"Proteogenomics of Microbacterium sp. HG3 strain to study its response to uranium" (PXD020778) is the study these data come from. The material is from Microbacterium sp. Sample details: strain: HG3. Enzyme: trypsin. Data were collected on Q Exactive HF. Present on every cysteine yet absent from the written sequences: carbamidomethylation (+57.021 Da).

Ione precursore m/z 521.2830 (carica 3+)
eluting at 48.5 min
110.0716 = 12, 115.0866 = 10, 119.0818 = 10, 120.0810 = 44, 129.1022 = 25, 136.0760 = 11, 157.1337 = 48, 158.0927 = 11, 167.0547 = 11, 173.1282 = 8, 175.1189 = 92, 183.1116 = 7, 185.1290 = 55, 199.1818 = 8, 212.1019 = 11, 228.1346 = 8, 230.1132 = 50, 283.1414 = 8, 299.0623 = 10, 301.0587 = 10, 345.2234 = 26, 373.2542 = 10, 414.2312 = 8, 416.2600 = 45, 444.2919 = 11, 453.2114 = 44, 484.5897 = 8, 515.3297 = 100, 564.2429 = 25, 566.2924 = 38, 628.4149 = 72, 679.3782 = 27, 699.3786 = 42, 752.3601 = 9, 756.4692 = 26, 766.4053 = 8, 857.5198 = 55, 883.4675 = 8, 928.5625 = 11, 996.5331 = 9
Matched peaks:
y1 +R 175.1189
y3 +YD 453.2114
y4 +I 566.2924
y5 +L 679.3782
y6 +S 766.4053
b6 699.3786
b8 +PS 883.4675
b9 +L 996.5331
y1-NH3 158.0927
b2-H2O 183.1116
a2 173.1282
immonium Y 136.0760
Candidate: LSIRDNPSLIYDR - high
Mods: none
Molecular formula: C68H112N20O22
Precursor error: +0.7 ppm
Order taken from the database: L1-N6, Y11-D12